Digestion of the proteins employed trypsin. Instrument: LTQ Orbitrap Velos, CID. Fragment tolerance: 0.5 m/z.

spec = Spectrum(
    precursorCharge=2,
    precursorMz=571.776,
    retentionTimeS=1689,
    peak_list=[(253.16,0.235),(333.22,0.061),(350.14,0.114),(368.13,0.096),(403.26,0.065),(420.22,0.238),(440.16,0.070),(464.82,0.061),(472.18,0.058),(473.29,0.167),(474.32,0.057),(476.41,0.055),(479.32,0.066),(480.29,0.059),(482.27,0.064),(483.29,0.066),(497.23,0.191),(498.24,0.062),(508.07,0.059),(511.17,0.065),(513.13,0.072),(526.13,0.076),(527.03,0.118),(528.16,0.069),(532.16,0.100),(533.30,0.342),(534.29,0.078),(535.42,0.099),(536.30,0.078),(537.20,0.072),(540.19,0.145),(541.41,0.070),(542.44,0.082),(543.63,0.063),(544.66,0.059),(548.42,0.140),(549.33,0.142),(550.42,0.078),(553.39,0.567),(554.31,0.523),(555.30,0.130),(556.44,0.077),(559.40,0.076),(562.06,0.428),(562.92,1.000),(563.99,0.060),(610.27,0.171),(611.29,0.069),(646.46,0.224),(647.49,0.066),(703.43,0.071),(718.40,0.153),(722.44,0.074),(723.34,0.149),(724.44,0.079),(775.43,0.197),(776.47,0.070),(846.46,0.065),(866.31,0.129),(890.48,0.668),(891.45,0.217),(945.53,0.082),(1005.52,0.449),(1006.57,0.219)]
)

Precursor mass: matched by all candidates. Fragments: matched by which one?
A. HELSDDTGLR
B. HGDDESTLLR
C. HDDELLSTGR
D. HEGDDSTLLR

Which one? C, HDDELLSTGR.

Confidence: firm, 99%
Ions assigned:
ion	m/z
y(3)	333.22
y(4)	420.22
y(5)	533.30
y(6)	646.46
y(7)	775.43
y(8)	890.48
y(9)	1005.52
b(2)	253.16
b(3)	368.13
b(4)	497.23
b(5)	610.27
b(6)	723.34
y(4)-17	403.26
b(3)-18	350.14
b(4)-18	479.32
prec-18(2+)	562.92
b(4) iso1	498.24
y(5) iso1	534.29
b(5) iso1	611.29
y(6) iso1	647.49
b(6) iso1	724.44
y(7) iso1	776.47
y(8) iso1	891.45
y(9) iso1	1006.57